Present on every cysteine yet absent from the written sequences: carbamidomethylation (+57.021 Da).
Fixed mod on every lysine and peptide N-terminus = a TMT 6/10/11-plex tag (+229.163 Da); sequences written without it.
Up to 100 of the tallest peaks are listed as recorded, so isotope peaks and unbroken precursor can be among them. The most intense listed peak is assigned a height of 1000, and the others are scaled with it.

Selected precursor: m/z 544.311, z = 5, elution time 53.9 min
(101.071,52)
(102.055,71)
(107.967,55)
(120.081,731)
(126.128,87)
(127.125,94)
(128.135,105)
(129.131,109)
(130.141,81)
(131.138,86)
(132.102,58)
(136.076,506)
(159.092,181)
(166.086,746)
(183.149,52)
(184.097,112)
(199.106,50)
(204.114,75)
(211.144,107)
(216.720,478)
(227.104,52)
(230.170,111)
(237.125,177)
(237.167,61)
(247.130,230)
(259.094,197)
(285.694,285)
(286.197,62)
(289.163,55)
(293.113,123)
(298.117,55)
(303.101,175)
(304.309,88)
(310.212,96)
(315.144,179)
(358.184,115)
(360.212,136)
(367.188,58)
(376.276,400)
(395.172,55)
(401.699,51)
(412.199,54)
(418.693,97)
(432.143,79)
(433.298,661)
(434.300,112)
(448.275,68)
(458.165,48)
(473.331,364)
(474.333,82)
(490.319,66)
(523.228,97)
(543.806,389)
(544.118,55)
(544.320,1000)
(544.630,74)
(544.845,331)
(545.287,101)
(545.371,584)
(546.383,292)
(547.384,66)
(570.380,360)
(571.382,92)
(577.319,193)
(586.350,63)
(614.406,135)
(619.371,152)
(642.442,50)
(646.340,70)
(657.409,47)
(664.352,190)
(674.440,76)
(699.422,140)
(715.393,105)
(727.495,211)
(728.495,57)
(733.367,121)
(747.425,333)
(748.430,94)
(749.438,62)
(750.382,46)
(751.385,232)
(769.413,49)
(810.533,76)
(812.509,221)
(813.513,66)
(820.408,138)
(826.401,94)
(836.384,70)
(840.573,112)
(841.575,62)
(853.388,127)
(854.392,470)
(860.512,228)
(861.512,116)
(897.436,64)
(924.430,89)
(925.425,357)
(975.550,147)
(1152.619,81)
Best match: FLEAGIYEVPIVITDSGNPPK
Reliability: 0.99
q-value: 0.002; Protein: Cadherin-2 (Cdh2, Q9Z1Y3); Protein positions: 670-690; Organism: Rattus norvegicus; Measured neutral mass: 2716.519 Da; Order taken from the database: F1-L2, A4-G5, Y7-E8, V9-N18
Labelled peaks:
- 102.06: immonium E
- 120.08: immonium F
- 126.13: reporter
- 127.13: reporter
- 128.14: reporter
- 129.13: reporter
- 130.14: reporter
- 131.14: reporter
- 136.08: immonium Y
- 230.17: whole tag
- 237.17: y2++
- 285.69: y3++
- 286.20: y3++ iso1
- 310.21: internal VPI
- 376.28: y1
- 473.33: y2
- 474.33: y2 iso1
- 490.32: b2
- 570.38: y3
- 571.38: y3 iso1
- 619.37: b3
- 747.43: b5
- 748.43: b5 iso1
- 749.44: b5 iso2
- 860.51: b6
- 861.51: b6 iso1
- 1152.62: b8

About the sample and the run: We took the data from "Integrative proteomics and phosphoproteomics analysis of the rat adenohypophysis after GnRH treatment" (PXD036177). In terms of species, the sample is from Rattus norvegicus. Recorded for this sample: material: adenohypophysis; multiplexed conditions: negative control and GnRH (gonadorelin) treated. The proteins had been digested by trypsin. Fragmentation by HCD; spectra measured on Q Exactive HF.